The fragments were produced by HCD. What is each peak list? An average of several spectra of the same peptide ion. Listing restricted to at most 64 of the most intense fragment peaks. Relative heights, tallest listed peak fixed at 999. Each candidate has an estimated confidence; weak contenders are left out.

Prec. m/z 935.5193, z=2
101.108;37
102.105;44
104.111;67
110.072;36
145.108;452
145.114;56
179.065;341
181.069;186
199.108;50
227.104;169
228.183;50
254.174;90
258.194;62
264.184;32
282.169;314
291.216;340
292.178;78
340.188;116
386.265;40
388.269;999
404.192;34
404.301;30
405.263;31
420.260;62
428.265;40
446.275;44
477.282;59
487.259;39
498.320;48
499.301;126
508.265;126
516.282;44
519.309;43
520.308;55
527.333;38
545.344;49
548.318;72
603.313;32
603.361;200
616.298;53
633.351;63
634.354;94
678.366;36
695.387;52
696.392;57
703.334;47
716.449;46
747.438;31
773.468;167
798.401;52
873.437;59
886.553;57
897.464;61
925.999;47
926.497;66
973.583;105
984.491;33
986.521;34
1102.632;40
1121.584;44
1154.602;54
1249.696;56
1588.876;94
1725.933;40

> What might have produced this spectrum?
[+144.1021]-HPEIFESLGISQPK[+144.1021]
Assignment confidence: very high, 99%

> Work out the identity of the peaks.
291.216  y1+
388.269  y2+
603.361  y4+
716.449  y5+
773.468  y6+
886.553  y7+
973.583  y8+
1102.632  y9+
1249.696  y10+
1588.876  y13+
282.169  b1+
508.265  b3+
897.464  b6+
984.491  b7+
1154.602  b9+
498.320  y3-H2O+
499.301  y3-NH3+
254.174  a1+
199.108  int PE-CO
227.104  int PE
340.188  int PEI
487.259  int PEIF
616.298  int PEIFE
703.334  int PEIFES
110.072  immonium H
145.108  intact tag